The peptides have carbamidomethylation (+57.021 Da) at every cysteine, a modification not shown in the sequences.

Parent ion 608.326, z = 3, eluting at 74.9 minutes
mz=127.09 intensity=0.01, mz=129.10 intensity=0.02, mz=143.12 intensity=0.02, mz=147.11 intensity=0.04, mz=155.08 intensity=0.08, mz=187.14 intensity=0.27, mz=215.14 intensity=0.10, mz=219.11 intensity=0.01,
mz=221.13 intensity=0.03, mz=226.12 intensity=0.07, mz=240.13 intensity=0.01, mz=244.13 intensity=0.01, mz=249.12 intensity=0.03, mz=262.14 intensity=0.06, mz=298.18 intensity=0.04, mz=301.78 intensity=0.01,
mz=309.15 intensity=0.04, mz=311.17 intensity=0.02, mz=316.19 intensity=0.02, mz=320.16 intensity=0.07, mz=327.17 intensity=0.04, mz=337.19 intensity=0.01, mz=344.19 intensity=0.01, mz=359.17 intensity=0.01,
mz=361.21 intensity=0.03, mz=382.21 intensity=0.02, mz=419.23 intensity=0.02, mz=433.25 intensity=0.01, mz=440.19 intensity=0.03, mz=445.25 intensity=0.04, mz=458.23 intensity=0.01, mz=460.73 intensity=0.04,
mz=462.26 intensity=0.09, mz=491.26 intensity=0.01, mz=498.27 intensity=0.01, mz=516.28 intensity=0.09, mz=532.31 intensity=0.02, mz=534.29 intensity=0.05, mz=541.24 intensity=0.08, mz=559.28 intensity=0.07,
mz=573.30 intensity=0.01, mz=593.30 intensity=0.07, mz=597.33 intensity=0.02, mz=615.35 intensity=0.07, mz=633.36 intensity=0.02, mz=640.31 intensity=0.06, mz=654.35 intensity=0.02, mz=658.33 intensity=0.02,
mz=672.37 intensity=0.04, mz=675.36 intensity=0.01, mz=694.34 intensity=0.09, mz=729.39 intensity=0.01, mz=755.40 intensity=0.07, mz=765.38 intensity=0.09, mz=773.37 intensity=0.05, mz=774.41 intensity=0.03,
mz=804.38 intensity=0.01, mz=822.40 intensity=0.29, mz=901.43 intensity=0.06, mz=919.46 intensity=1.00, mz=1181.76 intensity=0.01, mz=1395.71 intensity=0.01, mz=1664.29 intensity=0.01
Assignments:
  147.11 y1
  262.14 y2
  361.21 y3
  462.26 y4
  593.30 y5
  694.34 y6
  765.38 y7
  822.40 y8
  919.46 y9
  215.14 b2
  316.19 b3
  534.29 b5
  633.36 b6
  129.10 y1-H2O
  244.13 y2-H2O
  901.43 y9-H2O
  298.18 b3-H2O
  445.25 b4-H2O
  516.28 b5-H2O
  615.35 b6-H2O
  672.37 b7-H2O
  187.14 a2
  127.09 internal PG-CO
  155.08 internal PG
  219.11 internal FA
  221.13 internal TF-CO
  226.12 internal PGA
  249.12 internal TF
  320.16 internal TFA
  327.17 internal PGAT
  419.23 internal TFAV
  433.25 internal LTFA
Assignment: TLTFAVGTIPGATMTVDK
P(correct): 99%
Mods: none | Elemental formula: C81H135N19O26S | Cleavages seen: 13 of 17 | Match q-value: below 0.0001

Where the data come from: Species: Sordaria macrospora. Conditions of this sample: strain: R19027 (wild type); genotype: wild type; genome: PRJNA391581; material: mycelium; time: 7 days; medium: BMM liquid medium; method: trypsin digestion, pH 8. The protease used was trypsin.